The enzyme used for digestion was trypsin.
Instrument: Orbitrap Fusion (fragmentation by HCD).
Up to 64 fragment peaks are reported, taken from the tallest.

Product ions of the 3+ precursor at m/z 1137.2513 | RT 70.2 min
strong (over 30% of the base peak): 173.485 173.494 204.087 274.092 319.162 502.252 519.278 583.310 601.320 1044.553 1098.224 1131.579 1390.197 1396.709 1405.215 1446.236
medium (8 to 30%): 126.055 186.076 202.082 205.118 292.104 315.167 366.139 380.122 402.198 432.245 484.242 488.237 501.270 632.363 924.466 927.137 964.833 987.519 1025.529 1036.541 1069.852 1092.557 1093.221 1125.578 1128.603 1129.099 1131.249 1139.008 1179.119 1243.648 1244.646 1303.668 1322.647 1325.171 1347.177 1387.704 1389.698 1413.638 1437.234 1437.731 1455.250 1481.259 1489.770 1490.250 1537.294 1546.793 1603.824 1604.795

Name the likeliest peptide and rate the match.
#1 LDSSVVPNTVTEFTITRLNPATEYEISLNSV [0.99]

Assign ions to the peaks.
internal NS = 202.08; y2 = 205.12; internal NTV = 315.17; y3 = 319.16; internal SLNS = 402.20; y4 = 432.25; b5-H2O = 484.24; y5-H2O = 501.27; b5 = 502.25; y5 = 519.28; b6-H2O = 583.31; b6 = 601.32; y6 = 632.36; y8 = 924.47; b19 2+ = 1044.55; b21 2+ = 1128.60; b21 2+ isotope = 1129.10; prec-H2O 3+ = 1131.25; prec-NH3 3+ = 1131.58; b22 2+ = 1179.12; b23 2+ = 1243.65; y12 = 1322.65; b24 2+ = 1325.17; b13 = 1389.70; y25-NH3 2+ = 1396.71; y25 2+ = 1405.22; b26-H2O 2+ = 1437.23; b26-NH3 2+ = 1437.73; b26 2+ = 1446.24; b28-H2O 2+ = 1537.29; b15 = 1603.82

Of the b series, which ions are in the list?
b5, b6, b13, b15, b19, b21, b22, b23, b24 and b26.

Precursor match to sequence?
Using the theoretical m/z of 1137.2506, one obtains an error of +0.6 ppm.

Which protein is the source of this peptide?
Tenascin-R (TNR, Q92752), residues 906 to 936.

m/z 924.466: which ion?
Peak at m/z 924.466, assigned y8: the last 8 residues (YEISLNSV), charge 1+.